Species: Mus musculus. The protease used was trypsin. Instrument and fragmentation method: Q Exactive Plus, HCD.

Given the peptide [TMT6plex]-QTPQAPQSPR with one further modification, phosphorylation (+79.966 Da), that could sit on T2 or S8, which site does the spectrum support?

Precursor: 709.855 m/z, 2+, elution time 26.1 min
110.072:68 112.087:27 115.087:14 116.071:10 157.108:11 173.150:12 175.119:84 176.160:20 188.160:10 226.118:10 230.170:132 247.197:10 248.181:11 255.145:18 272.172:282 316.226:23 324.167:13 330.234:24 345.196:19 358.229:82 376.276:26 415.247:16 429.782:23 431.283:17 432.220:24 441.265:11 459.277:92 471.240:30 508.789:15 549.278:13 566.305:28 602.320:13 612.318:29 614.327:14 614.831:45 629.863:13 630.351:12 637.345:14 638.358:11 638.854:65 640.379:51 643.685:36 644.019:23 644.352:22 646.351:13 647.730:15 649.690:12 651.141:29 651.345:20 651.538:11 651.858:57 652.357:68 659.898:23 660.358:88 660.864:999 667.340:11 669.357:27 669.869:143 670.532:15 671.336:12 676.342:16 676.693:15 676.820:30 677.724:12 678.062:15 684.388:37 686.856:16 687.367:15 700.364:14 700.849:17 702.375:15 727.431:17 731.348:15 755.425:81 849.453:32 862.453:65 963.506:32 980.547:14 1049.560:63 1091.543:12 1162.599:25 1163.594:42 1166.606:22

Compatible with b2 at 459.277, b4 at 684.388 and b5 at 755.425: S8. Not compatible: T2. Site: S8. Peptide: [TMT6plex]-QTPQAPQS[Phospho]PR.

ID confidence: 99%
Peak assignments:
175.12: y1
272.17: y2
358.23: b1
459.28: b2
684.39: b4
755.43: b5
157.11: y1-H2O
255.15: y2-NH3
566.31: y5-H3PO4
637.35: y6-H3PO4
862.45: y8-H3PO4
441.27: b2-H2O
963.51: b7-NH3
1049.56: b8-H3PO4
330.23: a1
431.28: a2
727.43: a5
660.86: precursor-H3PO4++
700.85: precursor-H2O++
226.12: int PQ
112.09: imm R-NH3
230.17: intact tag